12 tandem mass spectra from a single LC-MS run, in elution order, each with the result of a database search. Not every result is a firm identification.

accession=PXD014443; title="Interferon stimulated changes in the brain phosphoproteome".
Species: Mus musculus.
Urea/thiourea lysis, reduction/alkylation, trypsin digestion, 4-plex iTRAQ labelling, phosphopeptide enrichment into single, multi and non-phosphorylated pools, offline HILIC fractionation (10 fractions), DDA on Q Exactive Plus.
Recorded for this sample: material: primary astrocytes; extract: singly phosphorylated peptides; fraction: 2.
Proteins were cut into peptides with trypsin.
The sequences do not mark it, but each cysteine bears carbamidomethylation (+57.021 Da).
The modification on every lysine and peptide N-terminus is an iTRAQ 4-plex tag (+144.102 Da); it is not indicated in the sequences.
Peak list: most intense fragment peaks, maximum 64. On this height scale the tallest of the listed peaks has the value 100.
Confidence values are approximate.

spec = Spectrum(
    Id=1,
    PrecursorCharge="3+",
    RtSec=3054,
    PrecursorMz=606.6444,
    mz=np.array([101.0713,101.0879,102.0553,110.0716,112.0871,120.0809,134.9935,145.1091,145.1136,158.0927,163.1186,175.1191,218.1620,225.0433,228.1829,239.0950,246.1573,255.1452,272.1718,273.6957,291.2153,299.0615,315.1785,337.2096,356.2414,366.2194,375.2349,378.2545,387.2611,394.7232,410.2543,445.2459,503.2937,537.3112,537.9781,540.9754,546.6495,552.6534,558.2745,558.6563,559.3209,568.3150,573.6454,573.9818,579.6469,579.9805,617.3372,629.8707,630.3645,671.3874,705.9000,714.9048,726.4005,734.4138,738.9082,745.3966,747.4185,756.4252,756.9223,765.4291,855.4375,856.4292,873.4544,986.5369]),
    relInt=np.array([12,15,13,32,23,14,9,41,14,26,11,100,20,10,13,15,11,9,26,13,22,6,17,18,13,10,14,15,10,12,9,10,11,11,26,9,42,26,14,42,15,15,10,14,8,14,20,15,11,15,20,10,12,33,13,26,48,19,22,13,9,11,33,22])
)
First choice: TS(ph)M(ox)KIQQNQSIR - 95%
Modified residues: phosphorylation on S2 and oxidation on M3; Calculated mass: 1816.9110 Da; Mass error: +0.2 ppm; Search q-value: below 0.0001; Species: Mus musculus
Peak labels:
175.12	y1
375.23	y3
503.29	y4
617.34	y5
745.40	y6
873.45	y7
986.54	y8
629.87	y9++
246.16	b1
158.09	y1-NH3
855.44	y7-H2O
856.43	y7-NH3
315.18	b2-H3PO4
734.41	b4-H3PO4
218.16	a1
573.98	prec-H3PO4+++
101.07	immonium Q
112.09	immonium R-NH3
145.11	intact tag

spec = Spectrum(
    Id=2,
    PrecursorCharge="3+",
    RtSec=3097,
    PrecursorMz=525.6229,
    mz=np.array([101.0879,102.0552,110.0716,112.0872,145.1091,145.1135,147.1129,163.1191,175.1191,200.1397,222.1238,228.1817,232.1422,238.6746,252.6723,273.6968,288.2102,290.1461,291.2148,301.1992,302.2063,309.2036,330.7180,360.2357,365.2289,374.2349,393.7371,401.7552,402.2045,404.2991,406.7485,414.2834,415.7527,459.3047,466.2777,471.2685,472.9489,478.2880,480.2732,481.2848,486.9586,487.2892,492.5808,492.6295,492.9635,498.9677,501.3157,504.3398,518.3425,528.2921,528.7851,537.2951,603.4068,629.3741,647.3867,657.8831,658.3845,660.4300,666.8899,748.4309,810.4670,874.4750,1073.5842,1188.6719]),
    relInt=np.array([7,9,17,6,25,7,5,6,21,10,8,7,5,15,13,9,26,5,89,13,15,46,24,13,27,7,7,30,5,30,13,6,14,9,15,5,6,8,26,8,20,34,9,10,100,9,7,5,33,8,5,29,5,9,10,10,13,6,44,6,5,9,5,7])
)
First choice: SKVGS(ph)TENIK - 95%
Modified residues: phosphorylation on S5; Calculated mass: 1573.8442 Da; Mass error: +1.7 ppm; Species: Mus musculus
Peak labels:
291.21	y1
404.30	y2
518.34	y3
647.39	y4
748.43	y5
232.14	b1
504.34	b2
252.67	b2++
603.41	b3
302.21	b3++
660.43	b4
330.72	b4++
501.32	y3-NH3
629.37	y4-H2O
874.48	y7-H3PO4
365.23	b5-H3PO4++
415.75	b6-H3PO4++
480.27	b7-H3PO4++
1073.58	b8-H3PO4
537.30	b8-H3PO4++
492.96	prec-H3PO4+++
102.06	immonium E
145.11	intact tag

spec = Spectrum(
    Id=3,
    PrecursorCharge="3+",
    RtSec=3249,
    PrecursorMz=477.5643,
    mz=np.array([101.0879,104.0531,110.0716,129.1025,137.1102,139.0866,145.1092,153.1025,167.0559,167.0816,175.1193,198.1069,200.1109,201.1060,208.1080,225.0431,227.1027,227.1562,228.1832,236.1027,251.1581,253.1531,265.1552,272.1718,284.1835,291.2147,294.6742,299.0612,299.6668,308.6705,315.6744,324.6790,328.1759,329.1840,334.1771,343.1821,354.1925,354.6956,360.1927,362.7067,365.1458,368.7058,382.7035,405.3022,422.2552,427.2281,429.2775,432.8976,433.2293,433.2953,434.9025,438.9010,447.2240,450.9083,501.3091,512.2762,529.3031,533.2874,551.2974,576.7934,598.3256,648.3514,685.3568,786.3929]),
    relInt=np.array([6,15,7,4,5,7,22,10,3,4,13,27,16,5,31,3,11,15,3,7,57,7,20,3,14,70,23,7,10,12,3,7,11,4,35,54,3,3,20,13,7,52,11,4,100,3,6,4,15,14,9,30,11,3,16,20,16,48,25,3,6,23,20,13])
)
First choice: RPMSS(ph)PEMK - 80%; else RPMS(ph)SPEMK - 20%
The peaks do not settle the modification site.
Species: Mus musculus
Peak labels, taking the likeliest candidate:
291.21	y1
422.26	y2
551.30	y3
648.35	y4
324.68	y4++
529.30	b3
265.16	b3++
308.67	b4++
533.29	y3-H2O
315.67	y4-H2O++
512.28	b3-NH3
598.33	b4-H2O
299.67	b4-H2O++
685.36	b5-H3PO4
343.18	b5-H3PO4++
501.31	a3
227.10	internal-PE
104.05	immonium M
145.11	intact tag

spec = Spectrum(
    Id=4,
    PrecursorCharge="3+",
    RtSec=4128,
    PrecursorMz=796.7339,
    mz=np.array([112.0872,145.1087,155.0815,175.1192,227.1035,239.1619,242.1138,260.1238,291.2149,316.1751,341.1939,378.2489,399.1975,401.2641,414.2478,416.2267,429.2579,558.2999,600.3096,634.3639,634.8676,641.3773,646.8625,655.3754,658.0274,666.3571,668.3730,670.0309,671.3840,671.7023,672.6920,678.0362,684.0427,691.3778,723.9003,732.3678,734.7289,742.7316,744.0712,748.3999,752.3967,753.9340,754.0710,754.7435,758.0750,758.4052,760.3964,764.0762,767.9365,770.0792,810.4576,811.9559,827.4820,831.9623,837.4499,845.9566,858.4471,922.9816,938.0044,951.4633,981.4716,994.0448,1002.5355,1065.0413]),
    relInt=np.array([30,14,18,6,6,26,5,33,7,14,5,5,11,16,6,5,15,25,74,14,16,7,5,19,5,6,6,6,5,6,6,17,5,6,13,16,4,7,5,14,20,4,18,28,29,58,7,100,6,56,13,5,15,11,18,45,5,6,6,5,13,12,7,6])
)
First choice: GNLELRPGATRPGASS(ph)PSRPGS - 90%
Modified residues: phosphorylation on S16; Calculated mass: 2387.1829 Da; Mass error: -1.3 ppm; Species: Mus musculus
Peak labels:
260.12	y3
416.23	y4
600.31	y6
316.18	b2
429.26	b3
558.30	b4
671.38	b5
827.48	b6
414.25	b6++
655.38	b11++
767.94	b14++
1065.04	b19++
242.11	y3-H2O
399.20	y4-NH3
981.47	y11-H3PO4
732.37	y16-H3PO4++
810.46	b6-NH3
646.86	b11-NH3++
723.90	b13-NH3++
845.96	b16-H3PO4++
938.00	b18-H3PO4++
401.26	a3
764.08	prec-H3PO4+++
155.08	internal-PG
341.19	internal-PSR
112.09	immonium R-NH3
145.11	intact tag

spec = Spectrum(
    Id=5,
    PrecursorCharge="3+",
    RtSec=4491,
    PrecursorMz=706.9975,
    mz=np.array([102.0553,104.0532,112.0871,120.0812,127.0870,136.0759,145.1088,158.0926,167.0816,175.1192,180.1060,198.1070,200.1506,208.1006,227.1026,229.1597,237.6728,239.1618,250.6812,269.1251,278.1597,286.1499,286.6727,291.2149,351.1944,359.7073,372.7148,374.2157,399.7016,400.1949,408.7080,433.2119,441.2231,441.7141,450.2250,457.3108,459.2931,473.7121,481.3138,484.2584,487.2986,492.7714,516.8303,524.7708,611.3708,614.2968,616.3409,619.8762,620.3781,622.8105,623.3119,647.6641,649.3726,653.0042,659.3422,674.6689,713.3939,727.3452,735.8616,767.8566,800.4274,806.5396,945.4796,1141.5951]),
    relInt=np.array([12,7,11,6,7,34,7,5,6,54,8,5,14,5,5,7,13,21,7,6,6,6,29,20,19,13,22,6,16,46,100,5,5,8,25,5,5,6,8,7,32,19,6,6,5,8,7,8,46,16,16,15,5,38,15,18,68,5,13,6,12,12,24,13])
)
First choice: RRDEDM(ox)LYS(ph)PELAQR - 99%
Modified residues: oxidation on M6 and phosphorylation on S9; Calculated mass: 2117.9687 Da; Mass error: +0.9 ppm; Species: Mus musculus
Peak labels:
175.12	y1
374.22	y3
487.30	y4
616.34	y5
713.39	y6
457.31	b2
229.16	b2++
286.67	b3++
351.19	b4++
408.71	b5++
158.09	y1-NH3
286.15	y2-NH3
945.48	y8-H3PO4
278.16	b3-NH3++
399.70	b5-H2O++
400.19	b5-NH3++
473.71	b6-NH3++
767.86	b11-H3PO4++
227.10	internal-PE
102.06	immonium E
104.05	immonium M
112.09	immonium R-NH3
136.08	immonium Y
145.11	intact tag

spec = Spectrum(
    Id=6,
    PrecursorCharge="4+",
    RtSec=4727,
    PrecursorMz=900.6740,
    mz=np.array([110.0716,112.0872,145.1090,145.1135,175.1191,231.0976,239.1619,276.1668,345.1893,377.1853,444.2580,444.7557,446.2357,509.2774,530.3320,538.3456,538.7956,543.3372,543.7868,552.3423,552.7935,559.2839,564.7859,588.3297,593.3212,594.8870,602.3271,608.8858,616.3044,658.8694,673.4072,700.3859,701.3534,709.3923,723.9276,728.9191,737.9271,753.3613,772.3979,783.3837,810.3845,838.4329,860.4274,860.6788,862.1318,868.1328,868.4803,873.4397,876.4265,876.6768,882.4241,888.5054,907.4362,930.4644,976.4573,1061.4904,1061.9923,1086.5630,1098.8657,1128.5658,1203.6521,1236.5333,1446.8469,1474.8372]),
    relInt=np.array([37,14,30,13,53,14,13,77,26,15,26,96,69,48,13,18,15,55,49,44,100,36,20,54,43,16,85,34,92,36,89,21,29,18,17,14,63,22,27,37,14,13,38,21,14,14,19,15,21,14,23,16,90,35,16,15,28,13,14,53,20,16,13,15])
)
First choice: AEVGKDESVITEEM(ox)NGKEMS(ph)PGHGPGETR - 95%
Modified residues: oxidation on M14 and phosphorylation on S20; Calculated mass: 3598.6646 Da; Mass error: +0.6 ppm; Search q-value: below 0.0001; Species: Mus musculus
Peak labels:
175.12	y1
276.17	y2
559.28	y5
616.30	y6
753.36	y7
377.19	y7++
810.38	y8
907.44	y9
345.19	b2
444.26	b3
888.51	b6
444.76	b6++
509.28	b7++
552.79	b8++
1203.65	b9
602.33	b9++
658.87	b10++
709.39	b11++
838.43	b13++
976.46	y10-H3PO4
1236.53	y12-H3PO4
783.38	y14-H3PO4++
1086.56	b8-H2O
543.79	b8-H2O++
593.32	b9-H2O++
700.39	b11-H2O++
231.10	internal-TE
110.07	immonium H
112.09	immonium R-NH3
145.11	intact tag

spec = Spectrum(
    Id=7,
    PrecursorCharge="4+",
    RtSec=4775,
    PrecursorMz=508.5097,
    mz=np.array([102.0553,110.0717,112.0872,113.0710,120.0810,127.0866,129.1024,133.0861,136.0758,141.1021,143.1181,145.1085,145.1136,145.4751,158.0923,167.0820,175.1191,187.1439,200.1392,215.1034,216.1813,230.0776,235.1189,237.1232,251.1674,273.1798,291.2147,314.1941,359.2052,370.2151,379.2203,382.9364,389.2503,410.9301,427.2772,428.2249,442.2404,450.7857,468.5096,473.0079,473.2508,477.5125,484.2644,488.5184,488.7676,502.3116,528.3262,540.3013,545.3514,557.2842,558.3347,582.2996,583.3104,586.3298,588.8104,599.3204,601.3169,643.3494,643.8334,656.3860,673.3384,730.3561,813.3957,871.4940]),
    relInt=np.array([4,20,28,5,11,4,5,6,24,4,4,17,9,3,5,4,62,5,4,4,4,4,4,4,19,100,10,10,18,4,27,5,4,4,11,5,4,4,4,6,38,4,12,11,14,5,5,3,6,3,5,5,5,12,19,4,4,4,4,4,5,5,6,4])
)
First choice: VDNLTYRTS(ph)PDTLRR - 70%; else VDNLTYRT(ph)SPDTLRR - 10%; else VDNLT(ph)YRTSPDTLRR - 5%
The peaks do not settle the modification site.
Species: Mus musculus
Peak labels, taking the likeliest candidate:
175.12	y1
545.35	y4
273.18	y4++
379.22	y6++
359.21	b2
473.25	b3
586.33	b4
158.09	y1-NH3
314.19	y2-NH3
427.28	y3-NH3
528.33	y4-NH3
643.35	y5-NH3
370.22	y6-H2O++
588.81	b9-H3PO4++
216.18	a1
558.33	a4
230.08	internal-DN
112.09	immonium R-NH3
136.08	immonium Y
145.11	intact tag

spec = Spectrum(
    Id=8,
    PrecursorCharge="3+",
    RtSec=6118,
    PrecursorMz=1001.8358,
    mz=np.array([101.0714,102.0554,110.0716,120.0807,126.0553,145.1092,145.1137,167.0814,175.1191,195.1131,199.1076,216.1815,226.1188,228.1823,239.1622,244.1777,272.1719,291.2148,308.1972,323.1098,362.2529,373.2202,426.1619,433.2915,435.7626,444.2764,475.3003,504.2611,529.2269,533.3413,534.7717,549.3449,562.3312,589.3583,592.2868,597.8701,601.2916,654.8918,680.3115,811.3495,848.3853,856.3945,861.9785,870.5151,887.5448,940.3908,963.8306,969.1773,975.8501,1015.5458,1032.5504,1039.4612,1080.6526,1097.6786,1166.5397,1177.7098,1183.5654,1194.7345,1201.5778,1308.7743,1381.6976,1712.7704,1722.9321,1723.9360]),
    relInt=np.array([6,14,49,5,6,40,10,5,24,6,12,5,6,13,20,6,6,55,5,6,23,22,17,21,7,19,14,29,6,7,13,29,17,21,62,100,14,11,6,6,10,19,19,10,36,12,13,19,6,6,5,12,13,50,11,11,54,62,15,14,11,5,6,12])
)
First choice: VEMPRQNS(ph)DPTSENPPLPTRIEK - 99%
Modified residues: phosphorylation on S8; Calculated mass: 3002.4776 Da; Mass error: +2.6 ppm; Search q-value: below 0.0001; Species: Mus musculus
Peak labels:
291.21	y1
533.34	y3
887.54	y6
444.28	y6++
1097.68	y8
549.34	y8++
1194.73	y9
597.87	y9++
1308.77	y10
654.89	y10++
861.98	y14++
244.18	b1
373.22	b2
504.26	b3
870.52	y6-NH3
435.76	y6-NH3++
1080.65	y8-NH3
1177.71	y9-NH3
589.36	y9-NH3++
534.77	b8-H3PO4++
1183.57	b9-H3PO4
592.29	b9-H3PO4++
856.39	b14-H3PO4++
216.18	a1
969.18	prec-H3PO4+++
195.11	internal-PP
199.11	internal-PT
308.20	internal-PPL
529.23	internal-PTSEN
101.07	immonium Q
102.06	immonium E
145.11	intact tag

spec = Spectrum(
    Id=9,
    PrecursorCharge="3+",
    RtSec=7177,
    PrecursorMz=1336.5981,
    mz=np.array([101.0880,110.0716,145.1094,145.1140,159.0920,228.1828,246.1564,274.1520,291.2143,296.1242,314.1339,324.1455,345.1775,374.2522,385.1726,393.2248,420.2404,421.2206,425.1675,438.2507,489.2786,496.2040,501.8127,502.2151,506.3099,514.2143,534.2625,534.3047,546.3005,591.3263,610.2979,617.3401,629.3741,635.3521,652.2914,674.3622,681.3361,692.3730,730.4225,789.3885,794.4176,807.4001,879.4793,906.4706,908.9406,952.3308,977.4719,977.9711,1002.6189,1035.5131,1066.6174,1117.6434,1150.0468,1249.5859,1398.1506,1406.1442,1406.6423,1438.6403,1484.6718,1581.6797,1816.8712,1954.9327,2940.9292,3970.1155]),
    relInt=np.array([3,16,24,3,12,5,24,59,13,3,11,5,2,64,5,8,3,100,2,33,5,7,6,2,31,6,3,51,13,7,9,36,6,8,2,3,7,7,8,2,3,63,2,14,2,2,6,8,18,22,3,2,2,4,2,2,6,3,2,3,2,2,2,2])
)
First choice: EFITGDVEPT(ph)DAESAWHSENEEEDKLAGDM(ox)K - 35%; else EFITGDVEPTDAESAWHS(ph)ENEEEDKLAGDM(ox)K - 35%; else EFITGDVEPTDAES(ph)AWHSENEEEDKLAGDM(ox)K - 25%
The peaks do not settle the modification site.
Species: Mus musculus
Peak labels, taking the likeliest candidate:
291.21	y1
438.25	y2
610.30	y4
681.34	y5
794.42	y6
1066.62	y7
591.33	y8++
274.15	b1
421.22	b2
534.30	b3
635.35	b4
692.37	b5
807.40	b6
906.47	b7
1035.51	b8
374.25	y2-CH4SO
420.24	y2-H2O
489.28	y3-CH4SO
546.30	y4-CH4SO
730.42	y6-CH4SO
1002.62	y7-CH4SO
1117.64	y8-CH4SO
617.34	b4-H2O
674.36	b5-H2O
789.39	b6-H2O
246.16	a1
393.22	a2
506.31	a3
324.15	internal-WH
110.07	immonium H
159.09	immonium W
145.11	intact tag

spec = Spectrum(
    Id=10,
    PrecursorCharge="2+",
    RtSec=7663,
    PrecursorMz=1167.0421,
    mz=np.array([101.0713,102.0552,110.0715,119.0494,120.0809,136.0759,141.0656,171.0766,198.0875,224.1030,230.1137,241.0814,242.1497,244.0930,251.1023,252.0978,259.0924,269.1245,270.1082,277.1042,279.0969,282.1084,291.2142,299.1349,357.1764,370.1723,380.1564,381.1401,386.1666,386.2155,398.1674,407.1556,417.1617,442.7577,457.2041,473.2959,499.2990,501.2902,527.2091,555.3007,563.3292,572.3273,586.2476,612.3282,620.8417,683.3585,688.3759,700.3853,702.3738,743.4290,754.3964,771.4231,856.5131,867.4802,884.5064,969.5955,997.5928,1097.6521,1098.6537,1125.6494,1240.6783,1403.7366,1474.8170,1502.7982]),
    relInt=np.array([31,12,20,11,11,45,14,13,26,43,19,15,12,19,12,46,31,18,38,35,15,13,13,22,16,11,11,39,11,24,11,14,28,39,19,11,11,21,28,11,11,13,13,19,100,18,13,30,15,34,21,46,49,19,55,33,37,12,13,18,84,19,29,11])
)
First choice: RAEAQALLQDYVSTQS(ph)AEE - 55%; else RAEAQALLQDYVS(ph)TQSAEE - 30%; else RAEAQALLQDYVST(ph)QSAEE - 15%
The peaks do not settle the modification site.
Peak labels, taking the likeliest candidate:
277.10	y2
501.29	b3
572.33	b4
700.39	b5
771.42	b6
884.51	b7
997.59	b8
1125.65	b9
563.33	b9++
1240.68	b10
620.84	b10++
1403.74	b11
702.37	b11++
1502.80	b12
259.09	y2-H2O
417.16	y4-H3PO4
555.30	b4-NH3
683.36	b5-NH3
754.40	b6-NH3
867.48	b7-NH3
612.33	b10-NH3++
473.30	a3
743.43	a6
856.51	a7
969.60	a8
1097.65	a9
1474.82	a12
230.11	internal-TQ
242.15	internal-LQ
244.09	internal-QD
251.10	internal-DY-CO
279.10	internal-DY
357.18	internal-LQD
407.16	internal-QDY
101.07	immonium Q
102.06	immonium E
136.08	immonium Y
1098.65	a9 iso1

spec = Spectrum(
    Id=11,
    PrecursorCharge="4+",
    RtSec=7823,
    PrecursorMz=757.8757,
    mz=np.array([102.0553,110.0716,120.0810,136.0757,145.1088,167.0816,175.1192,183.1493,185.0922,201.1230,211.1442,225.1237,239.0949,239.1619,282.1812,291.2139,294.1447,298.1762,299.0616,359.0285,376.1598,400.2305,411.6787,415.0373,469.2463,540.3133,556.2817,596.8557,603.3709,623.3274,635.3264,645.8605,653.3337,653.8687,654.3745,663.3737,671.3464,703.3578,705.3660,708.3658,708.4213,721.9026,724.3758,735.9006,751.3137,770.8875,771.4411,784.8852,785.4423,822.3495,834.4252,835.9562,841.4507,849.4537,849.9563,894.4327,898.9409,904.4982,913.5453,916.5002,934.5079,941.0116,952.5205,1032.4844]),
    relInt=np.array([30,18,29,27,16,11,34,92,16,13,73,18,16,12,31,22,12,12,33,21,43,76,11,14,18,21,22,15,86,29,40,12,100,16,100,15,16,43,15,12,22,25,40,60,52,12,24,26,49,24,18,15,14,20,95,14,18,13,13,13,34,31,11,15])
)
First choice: KADGPRPS(ph)LDYVELSPLAPSS(ph)PQR - 95%
Modified residues: phosphorylation on S8 and phosphorylation on S21; Calculated mass: 3027.4712 Da; Mass error: +0.8 ppm; Species: Mus musculus
Peak labels:
175.12	y1
400.23	y3
751.31	y6
376.16	y6++
822.35	y7
411.68	y7++
1032.48	y9
603.37	b3
913.55	b6
703.36	b10++
784.89	b11++
834.43	b12++
898.94	b13++
556.28	y5-H3PO4
653.33	y6-H3PO4
724.38	y7-H3PO4
934.51	y9-H3PO4
540.31	b8-H3PO4++
596.86	b9-H3PO4++
654.37	b10-H3PO4++
735.90	b11-H3PO4++
785.44	b12-H3PO4++
849.96	b13-H3PO4++
167.08	internal-SP-H2O
183.15	internal-PL-CO
185.09	internal-SP
201.12	internal-LS
211.14	internal-PL
282.18	internal-PLA
298.18	internal-LSP
102.06	immonium E
136.08	immonium Y
145.11	intact tag

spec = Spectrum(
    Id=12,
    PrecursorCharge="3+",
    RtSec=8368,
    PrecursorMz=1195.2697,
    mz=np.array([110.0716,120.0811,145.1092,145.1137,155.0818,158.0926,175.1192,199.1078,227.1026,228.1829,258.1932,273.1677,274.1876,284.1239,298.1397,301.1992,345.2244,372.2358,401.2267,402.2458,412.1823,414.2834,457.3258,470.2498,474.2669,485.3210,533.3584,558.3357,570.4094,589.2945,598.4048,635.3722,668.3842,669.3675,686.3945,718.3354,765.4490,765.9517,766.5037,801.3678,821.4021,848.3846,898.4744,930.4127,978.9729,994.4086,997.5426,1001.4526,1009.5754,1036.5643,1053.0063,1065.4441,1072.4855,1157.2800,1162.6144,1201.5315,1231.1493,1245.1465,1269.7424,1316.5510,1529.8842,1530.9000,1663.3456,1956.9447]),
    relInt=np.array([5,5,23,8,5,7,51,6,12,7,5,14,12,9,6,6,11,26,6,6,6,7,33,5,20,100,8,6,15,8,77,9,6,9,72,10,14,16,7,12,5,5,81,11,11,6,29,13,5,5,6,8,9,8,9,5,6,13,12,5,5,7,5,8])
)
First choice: QQS(ph)TGSDRLSQTPESLDFLKVPDQGVAGVR - 30%; else QQSTGSDRLS(ph)QTPESLDFLKVPDQGVAGVR - 25%; else QQSTGSDRLSQT(ph)PESLDFLKVPDQGVAGVR - 20%; else QQSTGS(ph)DRLSQTPESLDFLKVPDQGVAGVR - 5%
The peaks do not settle the modification site.
Species: Mus musculus
Peak labels, taking the likeliest candidate:
175.12	y1
274.19	y2
402.25	y4
558.34	y6
686.39	y7
898.47	y9
997.54	y10
1269.74	y11
635.37	y11++
1529.88	y13
765.45	y13++
273.17	b1
401.23	b2
158.09	y1-NH3
669.37	y7-NH3
470.25	b3-H3PO4
821.40	b14-H3PO4++
1956.94	b17-H3PO4
978.97	b17-H3PO4++
1245.15	b20-H3PO4++
1162.61	prec-H3PO4+++
199.11	internal-TP
227.10	internal-PE
533.36	internal-FLK
120.08	immonium F
145.11	intact tag
765.95	y13++ iso1
1530.90	y13 iso1